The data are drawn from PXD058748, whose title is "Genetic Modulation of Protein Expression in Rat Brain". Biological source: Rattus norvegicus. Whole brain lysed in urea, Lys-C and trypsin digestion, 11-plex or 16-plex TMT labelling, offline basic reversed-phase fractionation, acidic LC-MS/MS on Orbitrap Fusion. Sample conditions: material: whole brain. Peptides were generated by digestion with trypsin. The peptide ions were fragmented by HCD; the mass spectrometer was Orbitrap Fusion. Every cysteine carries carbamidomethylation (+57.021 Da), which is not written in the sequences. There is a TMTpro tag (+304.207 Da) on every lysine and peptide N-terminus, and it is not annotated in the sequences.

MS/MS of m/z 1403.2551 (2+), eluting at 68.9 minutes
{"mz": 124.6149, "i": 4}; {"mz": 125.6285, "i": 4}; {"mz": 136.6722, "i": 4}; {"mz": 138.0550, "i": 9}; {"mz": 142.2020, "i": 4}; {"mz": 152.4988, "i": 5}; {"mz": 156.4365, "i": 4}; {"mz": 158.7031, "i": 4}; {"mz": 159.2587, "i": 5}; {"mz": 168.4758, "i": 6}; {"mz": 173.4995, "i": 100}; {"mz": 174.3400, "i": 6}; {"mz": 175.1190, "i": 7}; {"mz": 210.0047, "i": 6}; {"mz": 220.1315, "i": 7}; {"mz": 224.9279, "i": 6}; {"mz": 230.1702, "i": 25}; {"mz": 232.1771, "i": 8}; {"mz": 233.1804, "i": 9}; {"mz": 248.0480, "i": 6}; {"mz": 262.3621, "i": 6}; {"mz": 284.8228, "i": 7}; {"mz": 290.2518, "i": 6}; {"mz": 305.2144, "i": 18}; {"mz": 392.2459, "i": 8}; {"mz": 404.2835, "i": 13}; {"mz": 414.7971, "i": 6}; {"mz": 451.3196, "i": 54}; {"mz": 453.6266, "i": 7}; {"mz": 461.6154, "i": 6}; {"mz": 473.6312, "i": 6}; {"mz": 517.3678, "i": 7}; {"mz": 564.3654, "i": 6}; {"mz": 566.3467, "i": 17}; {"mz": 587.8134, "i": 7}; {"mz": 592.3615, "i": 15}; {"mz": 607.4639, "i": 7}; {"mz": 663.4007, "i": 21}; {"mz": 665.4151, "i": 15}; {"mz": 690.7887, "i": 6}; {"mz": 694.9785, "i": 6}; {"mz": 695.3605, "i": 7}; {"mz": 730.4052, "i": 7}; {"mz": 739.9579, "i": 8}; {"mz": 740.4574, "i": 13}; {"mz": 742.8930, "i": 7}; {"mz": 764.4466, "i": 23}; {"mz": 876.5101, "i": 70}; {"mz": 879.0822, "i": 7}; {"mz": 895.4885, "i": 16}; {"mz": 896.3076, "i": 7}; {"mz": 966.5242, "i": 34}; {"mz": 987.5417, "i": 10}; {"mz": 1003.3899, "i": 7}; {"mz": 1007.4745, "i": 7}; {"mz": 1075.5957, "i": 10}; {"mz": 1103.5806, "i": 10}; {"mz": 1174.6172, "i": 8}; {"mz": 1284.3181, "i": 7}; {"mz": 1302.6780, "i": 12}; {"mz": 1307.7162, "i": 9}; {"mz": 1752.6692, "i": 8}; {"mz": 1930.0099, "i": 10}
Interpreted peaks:
- y1 +K, 451.32
- y2 +D, 566.35
- y3 +V, 665.42
- y5 +PN, 876.51
- y7 +AQ, 1075.60
- b1 +S, 392.25
- b3 +SL, 592.36
- b4 +A, 663.40
- b5 +T, 764.45
- b6 +M, 895.49
- b7 +A, 966.52
- b8 +H, 1103.58
- b9 +A, 1174.62
- b10 +Q, 1302.68
- b11++ +S, 695.36
- b16, 1930.01
- y6-NH3, 987.54
- b12-H2O++, 742.89
- a3, 564.37
- whole tag, 305.21
Suggested sequence: SSLATMAHAQSLVEAQPNVDK (0.99)
Calculated mass: 2804.4988 Da | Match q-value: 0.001 | Protein match: 2-oxoglutarate dehydrogenase complex component E1 (Ogdh, Q5XI78) | Location: 102-122 | Protein's organism: Rattus norvegicus